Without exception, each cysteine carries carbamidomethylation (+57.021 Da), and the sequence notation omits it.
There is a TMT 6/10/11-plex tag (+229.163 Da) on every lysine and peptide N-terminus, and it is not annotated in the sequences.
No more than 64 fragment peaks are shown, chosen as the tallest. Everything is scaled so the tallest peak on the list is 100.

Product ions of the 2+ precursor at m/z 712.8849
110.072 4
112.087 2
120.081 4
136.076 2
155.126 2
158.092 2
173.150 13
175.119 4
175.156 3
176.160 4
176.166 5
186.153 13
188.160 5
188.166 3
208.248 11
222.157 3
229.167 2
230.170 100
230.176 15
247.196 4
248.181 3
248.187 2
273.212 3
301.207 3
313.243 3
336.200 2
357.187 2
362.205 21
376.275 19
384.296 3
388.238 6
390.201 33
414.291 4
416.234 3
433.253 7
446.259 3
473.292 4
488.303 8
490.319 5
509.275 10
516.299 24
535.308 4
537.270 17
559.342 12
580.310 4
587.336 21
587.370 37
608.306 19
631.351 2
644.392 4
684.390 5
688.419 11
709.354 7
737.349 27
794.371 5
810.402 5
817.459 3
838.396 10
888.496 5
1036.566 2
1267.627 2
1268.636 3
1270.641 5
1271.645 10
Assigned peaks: 230.170 [tag ion], 587.370 [y_3], 390.201 [b_1], 737.349 [b_4], 362.205 [a_1], 608.306 [b_3], 376.275 [y_1], 537.270 [b_2], 688.419 [y_4], 838.396 [b_5], 509.275 [a_2], 709.354 [a_4], 810.402 [a_5], 888.496 [y_6], 490.319 [y_2], 120.081 [Imm-F], 473.292 [y_2-NH3], 580.310 [a_3], 817.459 [y_5], 336.200 [y_4-NH3++]
Ranking:
1. CFAETPNK: confident, 99%
Modifications: only the fixed ones | Calculated mass: 1423.7535 Da | Precursor error: +1.2 ppm | Explained intensity: 58% | Source protein: 116 kDa U5 small nuclear ribonucleoprotein component (EFTUD2, Q15029) | Observed mass: 1423.755 Da

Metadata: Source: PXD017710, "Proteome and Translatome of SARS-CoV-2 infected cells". Origin (species): Homo sapiens. Sample conditions: run type: fraction series; material: cells; fraction: 4. Cleavage enzyme: trypsin. Which instrument and fragmentation? Q Exactive HF and HCD.